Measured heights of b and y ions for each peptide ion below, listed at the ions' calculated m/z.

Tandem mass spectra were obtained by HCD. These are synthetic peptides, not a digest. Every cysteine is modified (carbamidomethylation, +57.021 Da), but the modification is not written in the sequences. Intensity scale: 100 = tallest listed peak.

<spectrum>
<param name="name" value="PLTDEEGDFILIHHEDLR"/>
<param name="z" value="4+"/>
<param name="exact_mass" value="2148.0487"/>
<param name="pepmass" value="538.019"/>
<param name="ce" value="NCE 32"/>
<m_z>175.119 211.144 288.203 312.192 335.169 403.699 427.219 431.575 460.241 516.783 532.273 556.261 573.325 646.859 669.331 685.304 704.373 732.883 806.390 857.352 919.474 1032.558</m_z>
<rel>21 14 100 8 11 76 31 8 39 96 12 46 74 35 46 15 14 32 39 40 18 10</rel>
<assignment>"y1" "b2" "y2" "b3" "y5(2+)" "y6(2+)" "b4" "y10(3+)" "y7(2+)" "y8(2+)" "y4" "b5" "y9(2+)" "y10(2+)" "y5" "b6" "y11(2+)" "y12(2+)" "y6" "b8" "y7" "y8"</assignment>
</spectrum>

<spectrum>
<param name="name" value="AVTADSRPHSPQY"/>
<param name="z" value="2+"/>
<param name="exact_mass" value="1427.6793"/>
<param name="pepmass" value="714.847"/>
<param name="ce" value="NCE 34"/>
<m_z>171.113 182.081 272.160 310.140 343.198 407.193 458.225 468.238 486.238 494.225 511.754 543.752 560.281 579.270 624.310 629.794 631.283 679.328 701.358 728.336 798.410 884.437 935.469 971.469 1022.501 1086.496 1157.533 1247.613 1258.581</m_z>
<rel>84 4 31 21 3 100 4 8 6 22 12 2 8 5 17 25 3 4 31 13 3 7 36 52 48 34 35 1 67</rel>
<assignment>"b2" "y1" "b3" "y2" "b4" "y3" "b5" "b9(2+)" "y8(2+)" "y4" "b10(2+)" "y9(2+)" "b11(2+)" "y10(2+)" "b12(2+)" "y11(2+)" "y5" "y12(2+)" "b7" "y6" "b8" "y7" "b9" "y8" "b10" "y9" "y10" "b12" "y11"</assignment>
</spectrum>

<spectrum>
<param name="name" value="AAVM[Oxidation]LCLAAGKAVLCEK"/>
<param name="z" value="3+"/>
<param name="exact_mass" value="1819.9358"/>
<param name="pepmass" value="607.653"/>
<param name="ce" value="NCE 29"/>
<m_z>143.081 147.113 242.150 276.155 360.191 389.185 424.239 436.186 452.750 488.268 502.269 523.787 549.270 580.329 587.310 648.339 660.344 662.300 716.886 719.376 773.401 775.384 790.404 839.938 846.421 875.457 904.492 975.529 1046.566 1159.650 1319.681 1432.765</m_z>
<rel>17 3 15 2 2 8 2 6 5 6 3 7 8 9 2 5 39 2 85 12 1 3 100 38 1 4 9 10 8 4 3 1</rel>
<assignment>"b2" "y1" "b3" "y2" "y6(2+)" "b4" "y7(2+)" "y3" "y8(2+)" "y9(2+)" "b5" "y10(2+)" "y4" "y11(2+)" "b12(2+)" "y5" "y12(2+)" "b6" "y13(2+)" "y6" "b15(2+)" "b7" "y14(2+)" "y15(2+)" "b8" "y16(2+)" "y8" "y9" "y10" "y11" "y12" "y13"</assignment>
</spectrum>

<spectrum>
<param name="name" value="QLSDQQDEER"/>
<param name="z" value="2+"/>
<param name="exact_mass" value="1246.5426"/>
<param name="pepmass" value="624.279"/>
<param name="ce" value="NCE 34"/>
<m_z>175.119 242.150 304.162 433.204 548.231 676.290 804.348 919.375 1006.407 1119.491</m_z>
<rel>25 12 25 21 34 26 39 22 100 8</rel>
<assignment>"y1" "b2" "y2" "y3" "y4" "y5" "y6" "y7" "y8" "y9"</assignment>
</spectrum>

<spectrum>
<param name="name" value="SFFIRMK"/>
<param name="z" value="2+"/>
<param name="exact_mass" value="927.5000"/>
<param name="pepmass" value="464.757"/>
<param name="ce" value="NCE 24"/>
<m_z>147.113 235.108 278.153 326.184 347.707 382.176 421.241 434.254 495.260 547.338 651.361 694.407 782.402 841.475</m_z>
<rel>4 32 2 1 26 6 18 11 1 27 4 100 4 2</rel>
<assignment>"y1" "b2" "y2" "b5(2+)" "y5(2+)" "b3" "y6(2+)" "y3" "b4" "y4" "b5" "y5" "b6" "y6"</assignment>
</spectrum>

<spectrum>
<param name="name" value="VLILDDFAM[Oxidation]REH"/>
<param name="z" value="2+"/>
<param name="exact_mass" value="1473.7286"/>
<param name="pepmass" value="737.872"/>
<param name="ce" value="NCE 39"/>
<m_z>156.077 213.160 285.119 326.244 403.684 439.328 441.220 461.198 518.711 575.253 588.256 631.795 659.293 806.361 921.388 1036.415 1149.499 1262.583</m_z>
<rel>18 100 4 11 2 1 8 2 2 2 3 1 5 6 5 6 5 2</rel>
<assignment>"y1" "b2" "y2" "b3" "y6(2+)" "b4" "y3" "y7(2+)" "y8(2+)" "y9(2+)" "y4" "y10(2+)" "y5" "y6" "y7" "y8" "y9" "y10"</assignment>
</spectrum>

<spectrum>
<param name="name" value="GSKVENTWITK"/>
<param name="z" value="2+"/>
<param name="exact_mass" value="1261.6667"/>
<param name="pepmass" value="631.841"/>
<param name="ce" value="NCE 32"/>
<m_z>145.061 147.113 248.160 273.156 358.682 361.245 372.224 451.722 501.267 508.264 547.324 558.788 559.814 603.330 615.310 648.372 716.357 762.414 891.457 902.437 990.525 1015.521 1116.568 1118.620</m_z>
<rel>5 30 94 26 1 31 59 3 14 1 19 3 48 12 5 15 12 32 100 15 86 10 3 5</rel>
<assignment>"b2" "y1" "y2" "b3" "b7(2+)" "y3" "b4" "b8(2+)" "b5" "b9(2+)" "y4" "b10(2+)" "y9(2+)" "y10(2+)" "b6" "y5" "b7" "y6" "y7" "b8" "y8" "b9" "b10" "y9"</assignment>
</spectrum>

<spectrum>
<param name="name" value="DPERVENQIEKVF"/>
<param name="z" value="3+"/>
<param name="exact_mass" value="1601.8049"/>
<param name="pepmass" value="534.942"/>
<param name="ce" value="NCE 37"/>
<m_z>166.086 197.128 213.087 249.619 265.155 318.192 342.130 363.674 393.250 420.696 484.725 498.231 522.292 597.299 631.349 635.376 695.870 726.342 744.396 840.385 968.443 1081.527 1210.570</m_z>
<rel>100 11 16 13 28 4 6 18 36 39 15 34 54 25 4 17 2 58 3 36 30 5 7</rel>
<assignment>"y1" "y3(2+)" "b2" "b4(2+)" "y2" "y5(2+)" "b3" "b6(2+)" "y3" "b7(2+)" "b8(2+)" "b4" "y4" "b5" "y10(2+)" "y5" "y11(2+)" "b6" "y12(2+)" "b7" "b8" "b9" "b10"</assignment>
</spectrum>

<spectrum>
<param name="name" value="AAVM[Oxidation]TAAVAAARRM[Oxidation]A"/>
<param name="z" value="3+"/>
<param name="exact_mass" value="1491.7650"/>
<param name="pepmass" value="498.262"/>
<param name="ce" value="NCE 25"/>
<m_z>143.081 242.150 381.706 389.185 431.240 466.758 490.233 502.277 552.801 561.270 626.318 632.307 675.853 711.371</m_z>
<rel>15 13 1 5 2 8 1 17 57 1 100 1 46 5</rel>
<assignment>"b2" "b3" "y7(2+)" "b4" "y8(2+)" "y9(2+)" "b5" "y10(2+)" "y11(2+)" "b6" "y12(2+)" "b7" "y13(2+)" "y14(2+)"</assignment>
</spectrum>

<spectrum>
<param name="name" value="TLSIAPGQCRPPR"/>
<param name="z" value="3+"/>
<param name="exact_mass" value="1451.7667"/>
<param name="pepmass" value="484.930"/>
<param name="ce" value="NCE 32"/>
<m_z>175.119 215.139 302.171 369.224 407.211 435.722 484.248 519.767 576.309 619.825 676.367 870.436 967.489 1038.526</m_z>
<rel>2 10 3 5 1 1 26 25 12 100 2 2 2 1</rel>
<assignment>"y1" "b2" "b3" "y3" "y6(2+)" "y7(2+)" "y8(2+)" "y9(2+)" "y10(2+)" "y11(2+)" "y12(2+)" "y7" "y8" "y9"</assignment>
</spectrum>

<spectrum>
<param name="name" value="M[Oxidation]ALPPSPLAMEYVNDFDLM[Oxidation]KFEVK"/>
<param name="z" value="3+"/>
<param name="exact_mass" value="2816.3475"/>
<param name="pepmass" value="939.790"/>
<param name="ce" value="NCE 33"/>
<m_z>147.113 219.080 246.181 332.164 375.224 513.270 522.292 586.805 650.387 797.423 910.507 1025.516 1025.534 1103.034 1146.550 1172.602 1243.603 1401.672 1500.740</m_z>
<rel>6 80 9 100 4 2 12 3 9 4 5 5 5 2 3 3 20 5 2</rel>
<assignment>"y1" "b2" "y2" "b3" "y3" "y8(2+)" "y4" "y9(2+)" "y5" "y6" "y7" "b10" "y8" "y18(2+)" "y19(2+)" "y9" "y21(2+)" "y11" "y12"</assignment>
</spectrum>

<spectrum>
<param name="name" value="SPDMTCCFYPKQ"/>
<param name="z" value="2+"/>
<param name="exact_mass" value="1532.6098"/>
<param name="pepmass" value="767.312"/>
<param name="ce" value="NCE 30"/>
<m_z>147.076 185.092 275.171 300.119 372.224 431.159 501.712 532.207 535.287 682.356 692.238 723.796 842.387 852.268 999.337 1002.417 1103.465 1162.400 1234.505 1349.532</m_z>
<rel>11 15 23 60 100 6 1 6 21 5 3 6 10 5 6 14 24 4 10 13</rel>
<assignment>"y1" "b2" "y2" "b3" "y3" "b4" "y7(2+)" "b5" "y4" "y5" "b6" "y11(2+)" "y6" "b7" "b8" "y7" "y8" "b9" "y9" "y10"</assignment>
</spectrum>